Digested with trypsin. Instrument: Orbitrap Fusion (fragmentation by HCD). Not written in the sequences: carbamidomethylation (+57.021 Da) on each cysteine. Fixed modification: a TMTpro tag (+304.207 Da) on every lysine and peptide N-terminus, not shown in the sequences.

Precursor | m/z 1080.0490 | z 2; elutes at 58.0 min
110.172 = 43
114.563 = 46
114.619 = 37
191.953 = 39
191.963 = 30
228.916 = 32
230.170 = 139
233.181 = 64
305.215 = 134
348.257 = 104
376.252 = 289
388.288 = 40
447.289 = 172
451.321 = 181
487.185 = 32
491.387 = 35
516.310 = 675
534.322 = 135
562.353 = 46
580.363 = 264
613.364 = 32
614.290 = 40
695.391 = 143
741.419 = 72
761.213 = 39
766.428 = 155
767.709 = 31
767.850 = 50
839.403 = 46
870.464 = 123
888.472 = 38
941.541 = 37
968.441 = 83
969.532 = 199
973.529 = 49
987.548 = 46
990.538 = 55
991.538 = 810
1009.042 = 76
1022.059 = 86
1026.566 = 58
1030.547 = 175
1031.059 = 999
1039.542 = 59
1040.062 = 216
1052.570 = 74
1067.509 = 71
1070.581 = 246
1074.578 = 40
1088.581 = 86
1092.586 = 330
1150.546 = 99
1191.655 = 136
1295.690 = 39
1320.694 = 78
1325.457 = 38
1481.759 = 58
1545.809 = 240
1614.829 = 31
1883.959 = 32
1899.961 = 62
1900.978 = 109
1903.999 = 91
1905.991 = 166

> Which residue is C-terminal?
Lysine (K)

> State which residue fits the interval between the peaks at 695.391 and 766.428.
A residue mass of 71.037, that of alanine (A), matches the observed gap of 71.037.

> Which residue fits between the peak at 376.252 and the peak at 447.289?
A difference of 71.037 is observed; it matches alanine (A), residue mass 71.037.

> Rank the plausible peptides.
AAS(ph)PQEVTPQADEK
Probability: 0.99

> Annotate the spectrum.
305.215 -> whole tag; 348.257 -> a1; 376.252 -> b1; 447.289 -> b2; 451.321 -> y1; 516.310 -> b3-98; 562.353 -> y2-18; 580.363 -> y2; 613.364 -> b4-98; 614.290 -> b3; 695.391 -> y3; 741.419 -> b5-98; 766.428 -> y4; 839.403 -> b5; 870.464 -> b6-98; 968.441 -> b6; 969.532 -> b7-98; 973.529 -> y6-18; 991.538 -> y6; 1031.059 -> precursor-98(2+); 1067.509 -> b7; 1070.581 -> b8-98; 1074.578 -> y7-18; 1092.586 -> y7; 1150.546 -> b8-18; 1191.655 -> y8; 1295.690 -> b10-98; 1320.694 -> y9; 1481.759 -> b12-98; 1545.809 -> y11; 1614.829 -> y12-98

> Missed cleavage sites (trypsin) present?
The peptide contains none.